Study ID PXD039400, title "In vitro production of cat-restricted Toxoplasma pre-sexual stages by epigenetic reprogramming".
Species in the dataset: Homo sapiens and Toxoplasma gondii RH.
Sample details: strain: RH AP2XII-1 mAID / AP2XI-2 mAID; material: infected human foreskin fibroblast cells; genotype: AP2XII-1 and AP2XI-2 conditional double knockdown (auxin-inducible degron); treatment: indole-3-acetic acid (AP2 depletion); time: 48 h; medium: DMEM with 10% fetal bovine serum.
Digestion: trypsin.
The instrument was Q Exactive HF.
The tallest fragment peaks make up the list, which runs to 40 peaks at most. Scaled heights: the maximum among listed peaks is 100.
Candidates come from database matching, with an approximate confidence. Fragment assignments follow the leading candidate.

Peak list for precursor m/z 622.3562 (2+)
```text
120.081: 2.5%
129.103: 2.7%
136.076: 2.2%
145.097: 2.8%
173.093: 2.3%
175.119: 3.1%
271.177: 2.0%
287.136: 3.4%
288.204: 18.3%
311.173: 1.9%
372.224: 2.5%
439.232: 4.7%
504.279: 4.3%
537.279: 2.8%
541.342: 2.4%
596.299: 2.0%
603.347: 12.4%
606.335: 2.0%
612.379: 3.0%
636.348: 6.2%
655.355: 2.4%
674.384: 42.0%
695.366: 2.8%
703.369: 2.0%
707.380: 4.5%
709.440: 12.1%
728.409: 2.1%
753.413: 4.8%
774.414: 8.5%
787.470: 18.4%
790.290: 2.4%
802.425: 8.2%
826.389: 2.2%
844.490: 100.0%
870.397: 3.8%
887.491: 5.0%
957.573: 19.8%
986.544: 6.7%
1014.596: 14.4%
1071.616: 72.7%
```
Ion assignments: 175.119 y1 +R, 288.204 y2 +I, 504.279 y4 +TD, 603.347 y5 +V, 674.384 y6 +A, 787.470 y7 +L, 844.490 y8 +G, 957.573 y9 +L, 1014.596 y10 +G, 1071.616 y11 +G, 173.093 b2 +TA, 287.136 b4 +GG, 271.177 y2-17, 439.232 b6-18, 145.097 a2
Call: TAGGLGLAVTDIR
Chance of being right: 99%
Modifications: none | Monoisotopic mass: 1242.6932 Da | Bonds covered: 10 of 12 | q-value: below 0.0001 | Organism: Toxoplasma gondii